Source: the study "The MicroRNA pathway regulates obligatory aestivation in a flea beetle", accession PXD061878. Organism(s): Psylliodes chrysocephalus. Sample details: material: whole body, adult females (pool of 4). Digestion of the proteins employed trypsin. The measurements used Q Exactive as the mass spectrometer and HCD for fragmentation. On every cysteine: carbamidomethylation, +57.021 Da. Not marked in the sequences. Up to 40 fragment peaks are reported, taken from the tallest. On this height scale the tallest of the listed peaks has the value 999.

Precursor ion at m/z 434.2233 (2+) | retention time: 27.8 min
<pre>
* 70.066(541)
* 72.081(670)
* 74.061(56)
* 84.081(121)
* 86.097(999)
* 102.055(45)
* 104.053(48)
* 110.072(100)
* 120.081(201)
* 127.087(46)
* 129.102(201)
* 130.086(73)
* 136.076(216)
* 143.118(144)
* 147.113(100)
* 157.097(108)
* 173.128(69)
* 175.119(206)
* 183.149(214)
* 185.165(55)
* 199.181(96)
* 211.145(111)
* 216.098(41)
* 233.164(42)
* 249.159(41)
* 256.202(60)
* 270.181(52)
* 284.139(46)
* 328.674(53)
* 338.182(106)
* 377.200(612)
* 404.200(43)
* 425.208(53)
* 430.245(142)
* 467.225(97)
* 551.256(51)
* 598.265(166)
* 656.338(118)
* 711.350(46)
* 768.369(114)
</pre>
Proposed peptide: VGLMEYR
Confidence in the match: 0.99
Mods: none; Molecular formula: C38H62N10O11S; Monoisotopic mass: 866.4320 Da; Precursor error: +0.0 ppm; Share of listed intensity explained: 49%; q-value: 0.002; Cleavage: one end was not made by the enzyme; Order not fixed by the main ion series: none
Ion assignments:
ion	m/z
y1	175.119
y2	338.182
y3	467.225
y4	598.265
y5	711.350
y6	768.369
b2	157.097
b3	270.181
a2	129.102
immonium V	72.081
immonium L/I	86.097
immonium E	102.055
immonium M	104.053
immonium Y	136.076